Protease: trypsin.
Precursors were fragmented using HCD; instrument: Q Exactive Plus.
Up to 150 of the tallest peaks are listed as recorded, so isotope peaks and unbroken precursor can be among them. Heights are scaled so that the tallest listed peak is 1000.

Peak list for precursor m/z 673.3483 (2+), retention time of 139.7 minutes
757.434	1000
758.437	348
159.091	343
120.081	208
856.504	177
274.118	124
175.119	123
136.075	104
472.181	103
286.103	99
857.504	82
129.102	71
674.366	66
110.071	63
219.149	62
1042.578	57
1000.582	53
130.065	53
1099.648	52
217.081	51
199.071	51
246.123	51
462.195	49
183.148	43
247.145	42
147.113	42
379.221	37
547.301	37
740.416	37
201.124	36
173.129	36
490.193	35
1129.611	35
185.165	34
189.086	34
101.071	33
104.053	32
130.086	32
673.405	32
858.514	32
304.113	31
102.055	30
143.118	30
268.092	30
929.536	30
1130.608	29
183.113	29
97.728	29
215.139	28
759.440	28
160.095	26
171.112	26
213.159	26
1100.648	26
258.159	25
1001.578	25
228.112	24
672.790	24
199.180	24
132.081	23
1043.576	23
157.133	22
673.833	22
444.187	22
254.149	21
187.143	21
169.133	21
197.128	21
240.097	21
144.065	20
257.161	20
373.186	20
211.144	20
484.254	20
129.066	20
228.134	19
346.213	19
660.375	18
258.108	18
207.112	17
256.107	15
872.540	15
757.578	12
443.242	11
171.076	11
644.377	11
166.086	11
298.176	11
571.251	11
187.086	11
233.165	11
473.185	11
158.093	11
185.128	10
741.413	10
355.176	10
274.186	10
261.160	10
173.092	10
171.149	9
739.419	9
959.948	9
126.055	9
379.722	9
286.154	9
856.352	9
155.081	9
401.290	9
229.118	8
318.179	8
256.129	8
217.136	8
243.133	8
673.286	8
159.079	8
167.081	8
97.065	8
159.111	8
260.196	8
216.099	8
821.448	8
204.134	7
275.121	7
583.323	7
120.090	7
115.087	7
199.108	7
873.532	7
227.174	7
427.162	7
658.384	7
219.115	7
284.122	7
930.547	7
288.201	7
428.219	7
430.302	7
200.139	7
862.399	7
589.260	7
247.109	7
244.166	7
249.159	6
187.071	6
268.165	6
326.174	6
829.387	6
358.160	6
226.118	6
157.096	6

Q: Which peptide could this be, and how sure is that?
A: DTSWVPISWVR
How sure: near certain, 99%
Close rivals: nothing close

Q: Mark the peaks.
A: y1-NH3+ at 158.09 | imm. W at 159.09 | imm. W isotope at 160.10 | int VP-CO at 169.13 | int IS-CO at 173.13 | y1+ at 175.12 | int IS-H2O at 183.11 | int PI-CO at 183.15 | a2+ at 189.09 | int VP at 197.13 | b2-H2O+ at 199.07 | int IS at 201.12 | int PI at 211.14 | b2+ at 217.08 | int SW-CO at 246.12 | int SW-H2O at 256.11 | y2-NH3+ at 257.16 | int WV-CO at 258.16 | int SW at 274.12 | y2+ at 274.19 | int SW isotope at 275.12 | b3-H2O+ at 286.10 | int WV at 286.15 | int PIS at 298.18 | b3+ at 304.11 | int SWV-H2O at 355.18 | int SWV at 373.19 | y6++ at 379.22 | y6++ isotope at 379.72 | y3-NH3+ at 443.24 | a4+ at 462.20 | b4-H2O+ at 472.18 | b4-H2O+ isotope at 473.19 | int PISW at 484.25 | b4+ at 490.19 | y4+ at 547.30 | b5-H2O+ at 571.25 | int PISWV at 583.32 | b5+ at 589.26 | y6-H2O+ at 739.42 | y6+ at 757.43 | y6+ isotope at 758.44 | y6+ 2nd isotope at 759.44 | y7+ at 856.50 | y7+ isotope at 857.50 | y7+ 2nd isotope at 858.51 | y8+ at 1042.58 | y8+ isotope at 1043.58 | y9+ at 1129.61 | y9+ isotope at 1130.61